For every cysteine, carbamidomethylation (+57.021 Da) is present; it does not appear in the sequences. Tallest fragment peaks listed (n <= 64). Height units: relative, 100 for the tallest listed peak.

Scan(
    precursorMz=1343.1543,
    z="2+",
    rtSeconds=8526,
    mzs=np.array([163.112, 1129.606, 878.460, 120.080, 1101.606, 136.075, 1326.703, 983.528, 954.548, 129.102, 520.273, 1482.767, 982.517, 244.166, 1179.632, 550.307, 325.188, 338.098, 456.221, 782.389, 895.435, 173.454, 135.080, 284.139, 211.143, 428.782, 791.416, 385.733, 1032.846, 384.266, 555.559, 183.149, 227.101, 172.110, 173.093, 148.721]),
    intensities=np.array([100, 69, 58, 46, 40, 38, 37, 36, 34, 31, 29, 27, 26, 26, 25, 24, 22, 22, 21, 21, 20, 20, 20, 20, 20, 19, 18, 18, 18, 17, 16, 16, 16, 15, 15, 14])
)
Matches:
1. ENENSSPVAGAFGVFSTISTAVQSTGK | weak, 60%
2. other | weak, 40%
Ions assigned: 120.080 is imm F, 129.102 is y1-H2O, 325.188 is PVAG internal, 520.273 is y5, 791.416 is y8, 878.460 is y9, 1179.632 is y12, 1326.703 is y13, 1482.767 is y15

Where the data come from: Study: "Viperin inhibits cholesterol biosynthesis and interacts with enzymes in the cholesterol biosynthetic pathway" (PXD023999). The biological material was derived from Homo sapiens. The sample: strain: HEK293T; material: cells; genotype: 3x-FLAG-viperin overexpression; treatment: anti-FLAG pull-down; extract: anti-FLAG immunoprecipitation. enzyme=trypsin. Fragment spectra were generated by HCD and measured on Orbitrap Fusion.